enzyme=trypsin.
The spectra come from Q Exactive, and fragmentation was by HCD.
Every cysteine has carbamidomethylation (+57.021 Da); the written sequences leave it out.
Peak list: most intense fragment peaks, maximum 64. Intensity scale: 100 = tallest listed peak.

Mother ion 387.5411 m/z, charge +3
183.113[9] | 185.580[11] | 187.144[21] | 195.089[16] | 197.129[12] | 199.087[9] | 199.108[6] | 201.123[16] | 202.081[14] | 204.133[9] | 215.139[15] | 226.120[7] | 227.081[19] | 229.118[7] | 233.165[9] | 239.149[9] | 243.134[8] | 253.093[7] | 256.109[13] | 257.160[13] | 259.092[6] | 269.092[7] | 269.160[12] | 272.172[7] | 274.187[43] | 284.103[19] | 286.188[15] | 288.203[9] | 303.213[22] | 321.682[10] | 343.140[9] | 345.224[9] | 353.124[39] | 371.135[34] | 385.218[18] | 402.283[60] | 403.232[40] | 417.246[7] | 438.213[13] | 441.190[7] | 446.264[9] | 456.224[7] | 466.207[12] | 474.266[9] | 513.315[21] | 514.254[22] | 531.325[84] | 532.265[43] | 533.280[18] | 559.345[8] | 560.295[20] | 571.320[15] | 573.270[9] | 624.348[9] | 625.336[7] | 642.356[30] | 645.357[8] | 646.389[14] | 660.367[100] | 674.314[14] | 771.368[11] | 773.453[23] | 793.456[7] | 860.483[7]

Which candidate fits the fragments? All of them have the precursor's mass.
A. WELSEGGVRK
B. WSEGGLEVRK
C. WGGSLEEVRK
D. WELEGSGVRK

Final answer: C, WGGSLEEVRK.

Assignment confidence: 0.99
Peak identities: {"int GGS": 202.081, "y4-H2O²⁺": 257.160, "y2-NH3": 286.188, "y2": 303.213, "y5-H2O²⁺": 321.682, "int EVR": 385.218, "y3": 402.283, "y4-H2O": 513.315, "y4": 531.325, "y5-H2O": 642.356, "y5": 660.367, "y6": 773.453, "y7": 860.483}